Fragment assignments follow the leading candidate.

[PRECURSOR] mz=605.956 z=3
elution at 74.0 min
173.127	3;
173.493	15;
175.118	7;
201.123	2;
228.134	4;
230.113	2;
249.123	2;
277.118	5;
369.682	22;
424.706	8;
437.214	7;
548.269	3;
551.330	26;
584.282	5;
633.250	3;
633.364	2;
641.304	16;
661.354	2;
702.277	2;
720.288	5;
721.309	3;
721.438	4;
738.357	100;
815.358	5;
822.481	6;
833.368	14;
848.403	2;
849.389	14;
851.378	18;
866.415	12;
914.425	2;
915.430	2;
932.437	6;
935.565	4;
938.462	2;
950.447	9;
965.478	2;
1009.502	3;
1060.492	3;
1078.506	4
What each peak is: 173.127 -> int. SL-CO, 175.118 -> y1, 201.123 -> int. SL, 228.134 -> int. VQ, 369.682 -> y6++, 424.706 -> y7-H2O++, 437.214 -> y3, 584.282 -> y4, 633.250 -> b5-H2O, 641.304 -> y5, 720.288 -> b6-H2O, 738.357 -> y6, 833.368 -> b7-H2O, 848.403 -> y7-H2O, 849.389 -> y7-NH3, 851.378 -> b7, 866.415 -> y7, 932.437 -> b8-H2O, 950.447 -> b8, 965.478 -> y8, 1060.492 -> b9-H2O, 1078.506 -> b9
Suggested sequence: EKDYDSLVQPGFFDR
Match probability: 99%
Modified residues: none | Monoisotopic mass: 1814.8475 Da | Explained intensity: 75% | Bond coverage: 7 of 14 | Observed mass: 1814.846 Da

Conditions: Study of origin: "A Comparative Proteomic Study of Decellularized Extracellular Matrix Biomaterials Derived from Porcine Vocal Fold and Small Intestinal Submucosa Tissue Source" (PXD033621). The biological material was derived from Sus scrofa. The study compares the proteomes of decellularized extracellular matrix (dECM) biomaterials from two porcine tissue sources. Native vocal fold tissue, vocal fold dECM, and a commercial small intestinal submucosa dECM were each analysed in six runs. Experimental condition: material: small intestinal submucosa; treatment: decellularized (commercial). Proteolysis was carried out with trypsin. MS instrument: Orbitrap Fusion.